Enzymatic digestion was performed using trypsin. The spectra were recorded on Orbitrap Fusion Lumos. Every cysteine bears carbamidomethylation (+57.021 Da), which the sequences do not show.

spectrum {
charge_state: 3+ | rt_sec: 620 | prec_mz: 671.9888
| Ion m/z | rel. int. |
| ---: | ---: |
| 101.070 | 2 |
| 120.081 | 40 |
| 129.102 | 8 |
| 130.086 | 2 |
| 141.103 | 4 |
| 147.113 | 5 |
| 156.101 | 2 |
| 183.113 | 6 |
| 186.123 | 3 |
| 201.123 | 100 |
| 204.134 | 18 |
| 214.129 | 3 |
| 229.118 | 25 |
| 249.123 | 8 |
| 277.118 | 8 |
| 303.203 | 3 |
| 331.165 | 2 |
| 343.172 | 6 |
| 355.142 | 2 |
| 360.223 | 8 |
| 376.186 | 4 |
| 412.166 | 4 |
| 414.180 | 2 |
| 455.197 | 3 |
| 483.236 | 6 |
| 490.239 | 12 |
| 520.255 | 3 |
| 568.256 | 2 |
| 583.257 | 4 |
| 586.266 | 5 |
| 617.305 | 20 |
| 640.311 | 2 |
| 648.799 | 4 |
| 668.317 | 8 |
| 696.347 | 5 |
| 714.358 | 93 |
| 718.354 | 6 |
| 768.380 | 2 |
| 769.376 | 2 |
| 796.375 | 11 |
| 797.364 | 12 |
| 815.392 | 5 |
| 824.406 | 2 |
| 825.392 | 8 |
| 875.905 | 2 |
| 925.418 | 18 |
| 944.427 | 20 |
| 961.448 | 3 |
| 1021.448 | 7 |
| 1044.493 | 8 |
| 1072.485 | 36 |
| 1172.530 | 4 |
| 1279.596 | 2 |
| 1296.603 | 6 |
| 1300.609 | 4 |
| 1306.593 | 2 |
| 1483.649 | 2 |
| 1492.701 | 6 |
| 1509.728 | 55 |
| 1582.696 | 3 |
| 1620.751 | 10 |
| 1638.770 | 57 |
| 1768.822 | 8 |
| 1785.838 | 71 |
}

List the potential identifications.
DLFEGRPPMEQPPCGVGK
Reliability: 0.99

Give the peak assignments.
a2 = 201.123, y7 = 714.358, y16 = 1785.838, y15 = 1638.770, y14 = 1509.728, immonium F = 120.081, b2 = 229.118, y6 = 617.305, b17-H2O²⁺ = 925.418, y2 = 204.134, internal FEGR = 490.239, y15-H2O = 1620.751, internal FE-CO = 249.123, y4 = 360.223, internal FE = 277.118, y16-NH3 = 1768.822, y1-H2O = 129.102, y8-NH3 = 825.392, y14-NH3 = 1492.701, b6 = 718.354, y12 = 1296.603, internal EGR = 343.172, y1 = 147.113, internal PPCG = 412.166, b3 = 376.186, internal PPMEQ = 583.257, b10 = 1172.530, y2-H2O = 186.123, internal PPME = 455.197, internal GR = 214.129, y5 = 520.255, y3 = 303.203, internal PPCGVG = 568.256, internal PCGV = 414.180, immonium Q = 101.070, internal PPC = 355.142, y1-NH3 = 130.086

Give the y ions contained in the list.
y1, y2, y3, y4, y5, y6, y7, y12, y14, y15 and y16.

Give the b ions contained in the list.
b2, b3, b6 and b10.